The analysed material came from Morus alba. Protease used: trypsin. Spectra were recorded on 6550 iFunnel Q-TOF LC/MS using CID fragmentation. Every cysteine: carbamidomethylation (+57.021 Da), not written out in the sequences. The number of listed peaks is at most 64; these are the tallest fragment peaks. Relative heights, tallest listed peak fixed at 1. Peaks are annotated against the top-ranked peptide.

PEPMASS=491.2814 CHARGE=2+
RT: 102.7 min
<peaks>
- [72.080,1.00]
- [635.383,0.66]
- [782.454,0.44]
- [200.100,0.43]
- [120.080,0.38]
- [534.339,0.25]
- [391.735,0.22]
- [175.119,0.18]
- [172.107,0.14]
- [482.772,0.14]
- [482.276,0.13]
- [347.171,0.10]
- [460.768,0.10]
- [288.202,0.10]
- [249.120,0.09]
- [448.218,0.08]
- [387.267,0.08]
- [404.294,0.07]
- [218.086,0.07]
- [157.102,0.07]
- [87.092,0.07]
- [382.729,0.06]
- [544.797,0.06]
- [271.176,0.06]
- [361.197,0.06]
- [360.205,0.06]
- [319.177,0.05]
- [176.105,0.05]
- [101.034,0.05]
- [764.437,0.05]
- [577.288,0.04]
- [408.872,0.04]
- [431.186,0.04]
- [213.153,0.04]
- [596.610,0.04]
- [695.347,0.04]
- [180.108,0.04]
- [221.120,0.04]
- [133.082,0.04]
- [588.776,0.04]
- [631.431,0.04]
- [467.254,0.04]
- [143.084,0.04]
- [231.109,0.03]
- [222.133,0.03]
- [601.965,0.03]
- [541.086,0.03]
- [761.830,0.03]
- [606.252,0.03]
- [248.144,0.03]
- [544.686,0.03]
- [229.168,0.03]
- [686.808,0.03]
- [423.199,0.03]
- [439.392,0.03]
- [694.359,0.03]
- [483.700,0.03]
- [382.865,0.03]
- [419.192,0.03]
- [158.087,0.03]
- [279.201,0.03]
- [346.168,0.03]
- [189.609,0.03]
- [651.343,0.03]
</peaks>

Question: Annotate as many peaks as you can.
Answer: 175.119 is y1 +R, 288.202 is y2 +L, 387.267 is y3 +V, 534.339 is y4 +F, 635.383 is y5 +T, 782.454 is y6 +F, 391.735 is y6(2+), 101.034 is b1 +(carb)-G, 200.100 is b2 +V, 347.171 is b3 +F, 448.218 is b4 +T, 694.359 is b6 +FV, 271.176 is y2-NH3, 764.437 is y6-H2O, 382.729 is y6-H2O(2+), 172.107 is a2, 319.177 is a3, 482.276 is prec-H2O(2+), 482.772 is prec-NH3(2+), 249.120 is FT internal, 72.080 is V immonium, 120.080 is F immonium

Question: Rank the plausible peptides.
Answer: (carb)-GVFTFVLR (85%); none of these (15%)

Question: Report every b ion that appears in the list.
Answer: b1, b2, b3, b4 and b6.

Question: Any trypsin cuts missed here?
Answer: Missed sites: 0.

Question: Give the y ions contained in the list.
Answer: y1, y2, y3, y4, y5 and y6.

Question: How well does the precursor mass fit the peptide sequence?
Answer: The m/z should be 491.2795 in theory, so the error is +4.0 ppm.